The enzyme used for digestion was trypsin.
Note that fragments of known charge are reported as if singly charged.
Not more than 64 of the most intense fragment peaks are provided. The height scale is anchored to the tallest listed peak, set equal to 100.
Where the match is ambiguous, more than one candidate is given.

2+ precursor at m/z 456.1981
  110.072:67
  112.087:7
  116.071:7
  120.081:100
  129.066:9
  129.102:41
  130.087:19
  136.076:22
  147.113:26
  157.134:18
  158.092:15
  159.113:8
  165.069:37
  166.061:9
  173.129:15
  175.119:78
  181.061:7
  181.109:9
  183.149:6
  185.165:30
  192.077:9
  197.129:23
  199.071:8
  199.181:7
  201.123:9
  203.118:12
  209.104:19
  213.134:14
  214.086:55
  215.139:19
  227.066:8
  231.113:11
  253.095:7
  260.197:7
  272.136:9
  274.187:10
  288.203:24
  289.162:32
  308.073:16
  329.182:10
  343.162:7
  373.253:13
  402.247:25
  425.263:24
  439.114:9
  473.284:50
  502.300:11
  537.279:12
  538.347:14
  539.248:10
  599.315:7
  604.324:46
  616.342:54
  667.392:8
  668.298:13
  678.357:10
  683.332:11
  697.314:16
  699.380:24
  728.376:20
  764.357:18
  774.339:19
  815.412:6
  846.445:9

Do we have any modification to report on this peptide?
Yes. Modification entry: oxidation on M1 and carbamidomethylation on C2.

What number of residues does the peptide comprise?
The peptide has 8 residues.

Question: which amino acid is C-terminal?
R, that is, arginine.

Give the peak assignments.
{"y1+": 175.12, "y5+": 473.28, "y6+": 604.32, "y3+": 289.16, "y4+": 402.25, "y7+": 764.36, "b2+": 308.07, "y1-NH3+": 158.09, "y3-NH3+": 272.14, "b3+": 439.11, "R-NH3 immonium": 112.09}

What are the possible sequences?
1. M(+15.99)C(+57.02)MALGGR (0.99)

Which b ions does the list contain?
b2 and b3.

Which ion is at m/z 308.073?
The peak at m/z 308.073 is b2+: the first 2 residues (MC), charge 1+.

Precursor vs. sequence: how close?
The theoretical value, m/z 456.1984, yields a relative error of -0.7 ppm.